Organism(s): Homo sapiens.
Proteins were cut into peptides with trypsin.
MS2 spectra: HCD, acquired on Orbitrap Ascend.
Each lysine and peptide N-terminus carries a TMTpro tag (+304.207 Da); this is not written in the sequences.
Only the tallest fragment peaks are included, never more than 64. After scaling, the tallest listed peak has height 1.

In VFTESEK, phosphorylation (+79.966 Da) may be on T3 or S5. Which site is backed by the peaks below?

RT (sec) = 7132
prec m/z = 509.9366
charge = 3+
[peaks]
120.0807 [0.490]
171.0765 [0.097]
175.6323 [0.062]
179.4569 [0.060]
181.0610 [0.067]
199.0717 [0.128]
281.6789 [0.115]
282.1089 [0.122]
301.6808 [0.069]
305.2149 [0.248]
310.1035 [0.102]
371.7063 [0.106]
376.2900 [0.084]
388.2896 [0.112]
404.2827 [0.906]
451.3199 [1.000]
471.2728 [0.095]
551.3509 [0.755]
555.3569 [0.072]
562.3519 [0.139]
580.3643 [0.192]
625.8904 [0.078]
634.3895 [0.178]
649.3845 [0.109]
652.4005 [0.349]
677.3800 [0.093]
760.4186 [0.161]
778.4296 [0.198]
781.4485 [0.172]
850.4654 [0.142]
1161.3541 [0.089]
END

Assigned site S5: VFTES[+79.9663]EK. S5, not T3, is consistent with b3+ at 652.4005 and b4+ at 781.4485.

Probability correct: 0.99
Fragment assignments: 120.08 Imm-F; 281.68 y2-H2O++; 305.21 intact tag; 376.29 a1+; 404.28 b1+; 451.32 y1+; 551.35 b2+; 562.35 y2-H2O+; 580.36 y2+; 634.39 b3-H2O+; 649.38 y3-H3PO4+; 652.40 b3+; 778.43 y4-H3PO4+; 781.45 b4+; 850.47 b5-H3PO4+